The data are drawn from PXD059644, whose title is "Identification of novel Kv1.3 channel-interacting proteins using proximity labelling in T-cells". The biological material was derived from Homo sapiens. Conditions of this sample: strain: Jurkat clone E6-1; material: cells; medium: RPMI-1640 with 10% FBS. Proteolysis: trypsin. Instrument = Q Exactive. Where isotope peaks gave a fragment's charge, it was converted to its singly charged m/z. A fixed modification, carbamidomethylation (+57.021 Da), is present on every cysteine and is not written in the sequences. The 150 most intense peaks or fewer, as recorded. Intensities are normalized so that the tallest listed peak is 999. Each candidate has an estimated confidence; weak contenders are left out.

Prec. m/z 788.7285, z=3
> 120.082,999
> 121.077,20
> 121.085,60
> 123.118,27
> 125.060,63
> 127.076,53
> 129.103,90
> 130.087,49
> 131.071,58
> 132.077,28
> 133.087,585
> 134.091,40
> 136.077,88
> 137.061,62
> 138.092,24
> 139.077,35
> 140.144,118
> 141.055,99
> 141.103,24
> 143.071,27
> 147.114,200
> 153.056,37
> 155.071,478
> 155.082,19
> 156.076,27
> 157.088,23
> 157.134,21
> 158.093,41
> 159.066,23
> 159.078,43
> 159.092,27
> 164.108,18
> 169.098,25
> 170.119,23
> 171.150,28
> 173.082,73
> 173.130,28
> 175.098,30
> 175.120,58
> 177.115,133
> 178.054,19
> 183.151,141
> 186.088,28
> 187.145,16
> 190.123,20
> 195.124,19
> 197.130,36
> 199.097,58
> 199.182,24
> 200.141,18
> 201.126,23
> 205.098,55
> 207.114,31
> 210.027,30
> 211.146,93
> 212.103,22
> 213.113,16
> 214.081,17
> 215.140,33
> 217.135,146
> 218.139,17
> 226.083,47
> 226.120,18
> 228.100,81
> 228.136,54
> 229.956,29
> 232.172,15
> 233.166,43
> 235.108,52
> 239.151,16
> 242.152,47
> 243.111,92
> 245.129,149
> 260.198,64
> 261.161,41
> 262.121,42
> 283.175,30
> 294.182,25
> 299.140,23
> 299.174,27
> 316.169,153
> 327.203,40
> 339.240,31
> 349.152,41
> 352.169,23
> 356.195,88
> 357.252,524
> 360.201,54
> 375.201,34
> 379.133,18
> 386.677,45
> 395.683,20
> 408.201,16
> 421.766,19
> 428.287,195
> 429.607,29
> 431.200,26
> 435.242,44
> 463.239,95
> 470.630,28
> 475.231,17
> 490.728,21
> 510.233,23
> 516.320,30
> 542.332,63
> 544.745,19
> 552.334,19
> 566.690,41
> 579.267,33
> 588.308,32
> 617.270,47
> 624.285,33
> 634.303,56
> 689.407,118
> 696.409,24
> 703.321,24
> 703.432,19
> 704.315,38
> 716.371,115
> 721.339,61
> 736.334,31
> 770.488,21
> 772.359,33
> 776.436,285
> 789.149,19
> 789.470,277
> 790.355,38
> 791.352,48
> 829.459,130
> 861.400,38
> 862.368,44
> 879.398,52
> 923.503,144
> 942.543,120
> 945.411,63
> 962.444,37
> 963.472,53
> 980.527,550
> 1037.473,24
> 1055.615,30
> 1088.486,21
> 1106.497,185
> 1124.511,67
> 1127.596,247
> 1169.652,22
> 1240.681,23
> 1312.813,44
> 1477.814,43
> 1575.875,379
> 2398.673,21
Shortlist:
  PFAFGNSSATGSLFGFSFNAPLK (0.99)
Mods: none
Formula: C112H158N26O31
Monoisotopic mass: 2363.1586 Da
Mass error: +2.1 ppm
Share of listed intensity explained: 52%
Bond coverage: 18 of 22
Measured neutral mass: 2363.164 Da
Specificity: one end was not made by the enzyme
Order not fixed by the main ion series: P1-F2, G5-N6, S8-A9, T10-G11
Peak labels: y1 +K (147.11); y2 +L (260.20); y3 +P (357.25); y4 +A (428.29); y5 +N (542.33); y6 +F (689.41); y7 +S (776.44); y8 +F (923.50); y9 +G (980.53); y10 +F (1127.60); y11 +L (1240.68); b2 +PF (245.13); b3 +A (316.17); b4 +F (463.24); b6 +GN (634.30); b7 +S (721.34); b9 +SA (879.40); b11 +TG (1037.47); b12 +S (1124.51); y1-H2O (129.10); y1-NH3 (130.09); y3-H2O (339.24); b6-NH3 (617.27); b7-H2O (703.32); b7-NH3 (704.32); b8-H2O (790.36); b8-NH3 (791.35); b9-H2O (861.40); b9-NH3 (862.37); b10-H2O (962.44); b12-H2O (1106.50); a2 (217.14); a4 (435.24); int. AP-CO (141.10); int. NA-CO (158.09); int. SA (159.08); int. AP (169.10); int. SL-CO (173.13); int. PL-CO (183.15); int. NA (186.09); int. SL (201.13); int. FG (205.10); int. FS-CO (207.11); int. PL (211.15); int. LF-CO (233.17); int. FS (235.11); int. LF (261.16); int. FN (262.12); int. SFN (349.15); int. FGF (352.17); immonium F (120.08); immonium F 13C (121.09); a2 13C (218.14)